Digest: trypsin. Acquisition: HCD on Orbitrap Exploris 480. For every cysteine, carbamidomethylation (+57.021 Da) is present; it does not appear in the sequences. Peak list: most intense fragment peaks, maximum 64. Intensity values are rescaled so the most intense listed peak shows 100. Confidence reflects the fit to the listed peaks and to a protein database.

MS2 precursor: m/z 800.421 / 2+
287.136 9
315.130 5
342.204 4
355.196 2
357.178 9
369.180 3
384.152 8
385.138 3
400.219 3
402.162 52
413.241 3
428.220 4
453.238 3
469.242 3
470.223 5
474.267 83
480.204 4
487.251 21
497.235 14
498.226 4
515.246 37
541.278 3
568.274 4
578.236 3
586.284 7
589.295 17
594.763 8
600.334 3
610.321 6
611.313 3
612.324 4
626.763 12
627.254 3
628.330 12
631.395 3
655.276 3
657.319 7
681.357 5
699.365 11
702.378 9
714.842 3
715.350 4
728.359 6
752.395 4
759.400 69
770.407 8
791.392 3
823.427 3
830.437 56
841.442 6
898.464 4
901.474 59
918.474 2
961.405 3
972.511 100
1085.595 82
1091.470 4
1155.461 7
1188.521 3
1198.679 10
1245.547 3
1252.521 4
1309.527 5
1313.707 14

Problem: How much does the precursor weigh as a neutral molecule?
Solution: Result 1598.827 Da; calc: (m/z − 1.00728) × 2.

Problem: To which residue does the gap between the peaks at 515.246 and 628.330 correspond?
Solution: Taking the difference yields 113.084, in agreement with leucine or isoleucine (L/I), residue mass 113.084.

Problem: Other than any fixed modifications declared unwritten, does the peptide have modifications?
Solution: None to report.

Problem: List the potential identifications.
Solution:
* SAQDIIAAAGIDPTTR | very strong

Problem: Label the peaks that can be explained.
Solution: 287.14 (b3); 315.13 (internal-AQD); 342.20 (internal-DII); 357.18 (internal-QDI); 384.15 (b4-H2O); 385.14 (b4-NH3); 402.16 (b4); 413.24 (internal-DIIA); 474.27 (y4); 487.25 (a5); 497.24 (b5-H2O); 515.25 (b5); 589.30 (y5); 600.33 (a6); 610.32 (b6-H2O); 628.33 (b6); 681.36 (b7-H2O); 699.37 (b7); 702.38 (y6); 752.40 (b8-H2O); 759.40 (y7); 770.41 (b8); 823.43 (b9-H2O); 830.44 (y8); 841.44 (b9); 898.46 (b10); 901.47 (y9); 972.51 (y10); 1085.60 (y11); 1198.68 (y12); 1313.71 (y13)

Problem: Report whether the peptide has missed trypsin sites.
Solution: It has none.

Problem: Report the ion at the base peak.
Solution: m/z 972.511, ion y10, the last 10 residues (AAAGIDPTTR), charge 1+.

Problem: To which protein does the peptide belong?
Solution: Small ribosomal subunit protein uS13 (rpsM, Q1D751), residues 29 to 44.

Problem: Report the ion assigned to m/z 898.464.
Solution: The signal at m/z 898.464 is annotated b10: the first 10 residues (SAQDIIAAAG), charge 1+.